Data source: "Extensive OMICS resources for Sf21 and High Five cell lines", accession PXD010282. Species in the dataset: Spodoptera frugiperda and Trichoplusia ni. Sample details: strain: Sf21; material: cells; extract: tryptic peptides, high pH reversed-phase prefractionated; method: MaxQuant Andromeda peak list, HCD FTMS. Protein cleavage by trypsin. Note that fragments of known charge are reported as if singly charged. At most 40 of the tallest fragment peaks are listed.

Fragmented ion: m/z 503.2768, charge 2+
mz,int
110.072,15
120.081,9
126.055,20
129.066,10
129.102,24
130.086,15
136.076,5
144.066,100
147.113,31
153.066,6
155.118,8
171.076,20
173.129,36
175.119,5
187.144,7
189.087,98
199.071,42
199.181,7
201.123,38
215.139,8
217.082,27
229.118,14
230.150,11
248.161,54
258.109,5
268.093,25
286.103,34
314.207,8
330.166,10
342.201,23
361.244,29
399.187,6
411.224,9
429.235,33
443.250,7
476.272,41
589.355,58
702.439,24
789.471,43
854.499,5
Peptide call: DTSLIDITK
Conf.: confident, 99%
Mods: none; Error: +0.1 ppm; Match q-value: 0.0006; Source protein: Muscle-specific protein 300 kDa isoform X1 (LOC118265080, A0A9R0F4L3); Location: 12735-12743; Organism: Spodoptera frugiperda; Stretches of unproven order: D1-T2
Annotated peaks:
a2	189.087
y5	589.355
y2	248.161
y7	789.471
b2-H2O	199.071
y4	476.272
int(SL)	201.123
int(SL-CO)	173.129
b3-H2O	286.103
int(SLID)	429.235
y1	147.113
y3	361.244
b2	217.082
y6	702.439
y1-H2O	129.102
int(LID)	342.201
y1-NH3	130.086
int(ID)	229.118
y2-H2O	230.150
int(DIT)	330.166
int(IT)	215.139
int(SLI)	314.207
int(IT-CO)	187.144
int(IDIT)	443.250
b4-H2O	399.187